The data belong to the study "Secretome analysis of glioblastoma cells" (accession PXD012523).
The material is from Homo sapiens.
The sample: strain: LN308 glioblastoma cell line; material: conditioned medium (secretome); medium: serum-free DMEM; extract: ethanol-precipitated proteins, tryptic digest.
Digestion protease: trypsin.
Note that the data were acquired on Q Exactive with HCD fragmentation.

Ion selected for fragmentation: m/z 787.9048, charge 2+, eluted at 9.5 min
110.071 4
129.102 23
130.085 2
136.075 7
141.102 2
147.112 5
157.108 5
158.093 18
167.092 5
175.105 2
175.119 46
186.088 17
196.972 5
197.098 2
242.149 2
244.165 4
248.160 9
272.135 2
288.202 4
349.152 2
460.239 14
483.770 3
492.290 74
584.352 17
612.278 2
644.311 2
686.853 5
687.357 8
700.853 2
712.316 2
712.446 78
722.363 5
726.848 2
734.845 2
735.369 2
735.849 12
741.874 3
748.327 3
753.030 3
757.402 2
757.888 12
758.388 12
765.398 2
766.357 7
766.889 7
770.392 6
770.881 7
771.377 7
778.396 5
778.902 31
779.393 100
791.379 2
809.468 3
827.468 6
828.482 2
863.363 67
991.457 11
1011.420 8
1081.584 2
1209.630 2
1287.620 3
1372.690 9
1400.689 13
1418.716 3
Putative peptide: (+57.02)-GAYQDRDKPAQIR, 70%; else none of these, 30%
Assignments:
- y1, 175.119
- y2, 288.202
- y5, 584.352
- y6, 712.446
- y7, 827.468
- y8++, 492.290
- b2, 186.088
- b3, 349.152
- b6, 748.327
- b7, 863.363
- b8, 991.457
- b11, 1287.620
- b11++, 644.311
- b12, 1400.689
- b12++, 700.853
- y1-H2O, 157.108
- y7-H2O, 809.468
- y8-NH3++, 483.770
- y9-NH3, 1081.584
- y10-NH3, 1209.630
- y11-NH3, 1372.690
- y11-NH3++, 686.853
- y12-NH3++, 722.363
- a2, 158.093
- p-H2O++, 778.902
- p-NH3++, 779.393
- int. QI, 242.149
- int. DR, 272.135
- imm Y, 136.075